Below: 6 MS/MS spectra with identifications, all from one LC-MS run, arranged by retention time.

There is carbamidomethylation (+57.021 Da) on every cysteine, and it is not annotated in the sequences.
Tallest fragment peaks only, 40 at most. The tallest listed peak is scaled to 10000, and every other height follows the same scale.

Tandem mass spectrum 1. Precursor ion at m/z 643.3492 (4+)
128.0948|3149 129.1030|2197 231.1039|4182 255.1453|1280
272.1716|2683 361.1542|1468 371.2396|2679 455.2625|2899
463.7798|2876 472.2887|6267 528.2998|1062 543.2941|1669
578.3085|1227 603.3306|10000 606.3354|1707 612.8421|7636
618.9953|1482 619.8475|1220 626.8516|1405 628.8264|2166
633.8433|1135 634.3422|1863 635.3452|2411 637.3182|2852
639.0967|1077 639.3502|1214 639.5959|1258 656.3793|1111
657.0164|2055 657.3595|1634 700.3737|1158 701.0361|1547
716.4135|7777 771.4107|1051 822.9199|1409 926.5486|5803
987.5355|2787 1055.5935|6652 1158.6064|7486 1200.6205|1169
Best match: (ac)-ARFFKLHERKCEPIIMTVPR
Conf.: 90%
Calculated mass: 2569.3774 Da
Error: -3.8 ppm
Backbone bonds with an ion: 7 of 19
Fragment ions:
272.1716  y2 +PR
371.2396  y3 +V
472.2887  y4 +T
603.3306  y5 +M
716.4135  y6 +I
926.5486  y8 +PI
463.7798  y8++
1055.5935  y9 +E
528.2998  y9++
822.9199  b12++
618.9953  b14+++ +PI
700.3737  b16+++ +IM
255.1453  y2-NH3
455.2625  y4-NH3
639.0967  precursor-NH3++++
639.3502  precursor-NH3++++ iso1
639.5959  precursor-NH3++++ iso2

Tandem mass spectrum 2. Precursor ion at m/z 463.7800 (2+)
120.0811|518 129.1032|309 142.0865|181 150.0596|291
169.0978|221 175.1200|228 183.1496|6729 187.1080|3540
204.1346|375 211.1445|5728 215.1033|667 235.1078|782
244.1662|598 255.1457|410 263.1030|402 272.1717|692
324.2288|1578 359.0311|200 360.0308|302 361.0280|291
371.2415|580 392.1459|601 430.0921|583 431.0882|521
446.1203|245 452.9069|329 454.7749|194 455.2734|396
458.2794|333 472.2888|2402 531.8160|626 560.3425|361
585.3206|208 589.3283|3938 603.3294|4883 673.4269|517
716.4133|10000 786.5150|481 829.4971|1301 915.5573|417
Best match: PIIMTVPR
Conf.: 99%
Calculated mass: 925.5419 Da
Error: +3.8 ppm
Backbone bonds with an ion: 7 of 7
Fragment ions:
175.1200  y1 +R
272.1717  y2 +P
371.2415  y3 +V
472.2888  y4 +T
603.3294  y5 +M
716.4133  y6 +I
829.4971  y7 +I
211.1445  b2 +PI
324.2288  b3 +I
455.2734  b4 +M
255.1457  y2-NH3
585.3206  y5-H2O
183.1496  a2
454.7749  precursor-H2O++
Likely co-fragmented peptide: DVDFELIKVEGK (3+), giving y2 204.1346, b2 215.1033, y5 560.3425, y6 673.4269, y7 786.5150, y8 915.5573

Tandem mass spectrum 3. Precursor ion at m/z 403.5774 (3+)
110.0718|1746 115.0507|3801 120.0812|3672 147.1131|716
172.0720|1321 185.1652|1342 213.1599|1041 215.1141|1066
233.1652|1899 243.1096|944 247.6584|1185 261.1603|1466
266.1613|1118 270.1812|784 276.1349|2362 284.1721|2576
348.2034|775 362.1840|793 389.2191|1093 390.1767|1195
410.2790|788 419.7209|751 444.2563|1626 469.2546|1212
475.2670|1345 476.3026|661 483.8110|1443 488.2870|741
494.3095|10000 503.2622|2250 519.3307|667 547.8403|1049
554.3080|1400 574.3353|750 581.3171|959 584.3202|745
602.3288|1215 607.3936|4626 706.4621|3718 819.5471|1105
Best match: GGGAFLVLPLHK
Conf.: 99%
Calculated mass: 1207.7077 Da
Error: +2.2 ppm
Backbone bonds with an ion: 9 of 11
Fragment ions:
147.1131  y1 +K
284.1721  y2 +H
494.3095  y4 +PL
247.6584  y4++
607.3936  y5 +L
706.4621  y6 +V
819.5471  y7 +L
410.2790  y7++
483.8110  y8++ +F
519.3307  y9++ +A
547.8403  y10++ +G
115.0507  b2 +GG
172.0720  b3 +G
243.1096  b4 +A
390.1767  b5 +F
503.2622  b6 +L
602.3288  b7 +V
266.1613  y2-H2O
476.3026  y4-H2O
584.3202  b7-H2O
215.1141  a4
362.1840  a5
475.2670  a6
574.3353  a7
185.1652  internal LV-CO
213.1599  internal LV
233.1652  internal FL-CO
261.1603  internal FL
276.1349  internal GAF
348.2034  internal PLH
389.2191  internal GAFL
110.0718  imm. H
120.0812  imm. F

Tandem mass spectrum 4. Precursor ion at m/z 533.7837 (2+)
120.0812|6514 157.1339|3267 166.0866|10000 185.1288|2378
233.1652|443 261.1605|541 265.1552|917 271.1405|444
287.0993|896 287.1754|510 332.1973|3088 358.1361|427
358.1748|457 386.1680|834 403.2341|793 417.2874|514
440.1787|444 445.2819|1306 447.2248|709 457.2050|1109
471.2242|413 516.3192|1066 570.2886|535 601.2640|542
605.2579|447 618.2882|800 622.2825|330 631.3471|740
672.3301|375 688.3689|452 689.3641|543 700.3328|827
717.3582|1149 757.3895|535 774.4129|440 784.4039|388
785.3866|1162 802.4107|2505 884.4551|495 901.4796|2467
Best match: AIFLADGNVF
Conf.: 99%
Calculated mass: 1065.5495 Da
Error: +3.1 ppm
Backbone bonds with an ion: 8 of 9
Fragment ions:
166.0866  y1 +F
265.1552  y2 +V
622.2825  y6
185.1288  b2 +AI
332.1973  b3 +F
445.2819  b4 +L
516.3192  b5 +A
631.3471  b6 +D
688.3689  b7 +G
802.4107  b8 +N
901.4796  b9 +V
605.2579  y6-NH3
717.3582  y7-H2O
784.4039  b8-H2O
785.3866  b8-NH3
884.4551  b9-NH3
157.1339  a2
417.2874  a4
774.4129  a8
233.1652  internal IF-CO
261.1605  internal IF
271.1405  internal GNV
287.0993  internal DGN
358.1361  internal ADGN
386.1680  internal DGNV
447.2248  internal FLAD
120.0812  imm. F

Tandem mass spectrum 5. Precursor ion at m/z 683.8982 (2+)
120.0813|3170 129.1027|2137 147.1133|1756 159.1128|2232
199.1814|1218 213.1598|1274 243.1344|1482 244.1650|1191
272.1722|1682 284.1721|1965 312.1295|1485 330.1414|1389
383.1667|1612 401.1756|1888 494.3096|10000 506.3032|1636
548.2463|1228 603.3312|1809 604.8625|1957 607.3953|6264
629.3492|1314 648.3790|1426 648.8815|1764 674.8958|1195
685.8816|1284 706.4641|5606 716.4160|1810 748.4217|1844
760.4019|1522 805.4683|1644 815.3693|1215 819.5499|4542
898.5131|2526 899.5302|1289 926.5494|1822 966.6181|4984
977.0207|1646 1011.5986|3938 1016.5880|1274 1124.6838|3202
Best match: ASGGGAFLVLPLHK
Conf.: 99%
Calculated mass: 1365.7769 Da
Error: +3.6 ppm
Backbone bonds with an ion: 10 of 13
Fragment ions:
147.1133  y1 +K
284.1721  y2 +H
494.3096  y4 +PL
607.3953  y5 +L
706.4641  y6 +V
819.5499  y7 +L
966.6181  y8 +F
604.8625  y12++
648.3790  y13++ +S
330.1414  b5
401.1756  b6 +A
548.2463  b7 +F
760.4019  b9 +LV
129.1027  y1-H2O
312.1295  b5-H2O
383.1667  b6-H2O
674.8958  precursor-H2O++
213.1598  internal LV
120.0813  imm. F
648.8815  y13++ iso1

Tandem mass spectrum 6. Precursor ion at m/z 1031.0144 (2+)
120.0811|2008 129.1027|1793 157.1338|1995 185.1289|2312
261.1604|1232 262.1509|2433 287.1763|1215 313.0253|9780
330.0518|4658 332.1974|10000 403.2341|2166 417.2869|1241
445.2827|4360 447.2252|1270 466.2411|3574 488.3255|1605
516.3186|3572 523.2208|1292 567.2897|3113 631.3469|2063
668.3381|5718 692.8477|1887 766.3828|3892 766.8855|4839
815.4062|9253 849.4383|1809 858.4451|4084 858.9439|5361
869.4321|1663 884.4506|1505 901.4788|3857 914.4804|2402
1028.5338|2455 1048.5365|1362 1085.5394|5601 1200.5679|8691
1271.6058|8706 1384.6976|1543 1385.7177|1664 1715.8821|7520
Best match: (ac)-M(ox)RAIFLADGNVFTTGFSR
Conf.: 99%
Calculated mass: 2060.0149 Da
Error: -0.3 ppm
Backbone bonds with an ion: 12 of 17
Fragment ions:
262.1509  y2 +SR
466.2411  y4 +GF
567.2897  y5 +T
668.3381  y6 +T
815.4062  y7 +F
914.4804  y8 +V
1085.5394  y10 +GN
1200.5679  y11 +D
1271.6058  y12 +A
1384.6976  y13 +L
692.8477  y13++
766.3828  y14++ +F
1715.8821  y16 +AI
858.4451  y16++
849.4383  y16-H2O++
157.1338  internal AI-CO
185.1289  internal AI
261.1604  internal IF
332.1974  internal AIF
445.2827  internal AIFL
447.2252  internal FLAD
120.0811  imm. F
766.8855  y14++ iso1
858.9439  y16++ iso1

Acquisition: Sample species: Homo sapiens. The experiment used HCD for fragmentation.